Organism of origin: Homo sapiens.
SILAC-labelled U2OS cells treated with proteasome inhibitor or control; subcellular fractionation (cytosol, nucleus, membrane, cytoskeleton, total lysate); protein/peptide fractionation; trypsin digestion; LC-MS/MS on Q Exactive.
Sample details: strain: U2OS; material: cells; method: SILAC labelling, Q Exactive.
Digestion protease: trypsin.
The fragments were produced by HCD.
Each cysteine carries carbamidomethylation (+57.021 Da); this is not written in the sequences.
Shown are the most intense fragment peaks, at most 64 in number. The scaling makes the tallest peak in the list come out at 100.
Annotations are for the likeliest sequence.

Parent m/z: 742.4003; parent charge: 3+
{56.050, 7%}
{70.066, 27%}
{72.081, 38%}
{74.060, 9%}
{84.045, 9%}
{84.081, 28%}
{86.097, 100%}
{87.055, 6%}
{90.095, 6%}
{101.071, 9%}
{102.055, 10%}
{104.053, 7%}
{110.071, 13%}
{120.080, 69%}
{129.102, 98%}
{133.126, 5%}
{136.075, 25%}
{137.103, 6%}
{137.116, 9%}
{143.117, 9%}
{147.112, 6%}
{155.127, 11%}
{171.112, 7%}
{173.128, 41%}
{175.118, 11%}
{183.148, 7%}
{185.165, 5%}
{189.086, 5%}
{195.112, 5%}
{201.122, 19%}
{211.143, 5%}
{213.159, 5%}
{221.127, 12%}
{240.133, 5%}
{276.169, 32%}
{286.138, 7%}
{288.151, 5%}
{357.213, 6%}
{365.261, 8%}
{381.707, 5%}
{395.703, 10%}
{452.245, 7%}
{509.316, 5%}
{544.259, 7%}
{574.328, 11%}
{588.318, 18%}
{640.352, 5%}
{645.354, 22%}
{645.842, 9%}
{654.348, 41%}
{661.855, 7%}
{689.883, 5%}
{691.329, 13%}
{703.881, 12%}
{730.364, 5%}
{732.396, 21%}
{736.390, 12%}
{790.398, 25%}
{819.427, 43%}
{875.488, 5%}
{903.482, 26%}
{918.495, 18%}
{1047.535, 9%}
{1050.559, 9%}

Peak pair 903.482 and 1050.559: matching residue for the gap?
Here the gap is 147.077, a match for phenylalanine (F) with its residue mass of 147.068.

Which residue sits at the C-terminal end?
Arginine (R)

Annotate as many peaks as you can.
ion	m/z
Imm-V	72.081
Imm-T	74.060
Imm-E-H2O	84.045
Imm-K-NH3	84.081
Imm-L/I	86.097
Imm-N	87.055
Imm-Q	101.071
Imm-E	102.055
Imm-M	104.053
Imm-F	120.080
y1	175.118
internal VI-CO	185.165
internal VI	213.159
internal FK	276.169
internal KEV	357.213
b7^2+	395.703
b8^2+	452.245
b5	544.259
y5	574.328
y11^2+	588.318
b11^2+	654.348
y12^2+	661.855
b6	691.329
b12^2+	703.881
y7	732.396
precursor-H2O^3+	736.390
b7	790.398
y8	819.427
a8	875.488
b8	903.482
y9	918.495
y10	1047.535
b9	1050.559

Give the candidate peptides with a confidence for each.
MRGQAFVIFKEVSSATNALR (high, 99%)

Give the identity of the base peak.
Ion Imm-L/I is the peak at m/z 86.097: the immonium ion of leucine or isoleucine.

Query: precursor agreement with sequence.
We calculate m/z 742.4002, so the error is +0.2 ppm.

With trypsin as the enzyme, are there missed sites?
Missed cleavages: 2; C-terminal to R2 and K10.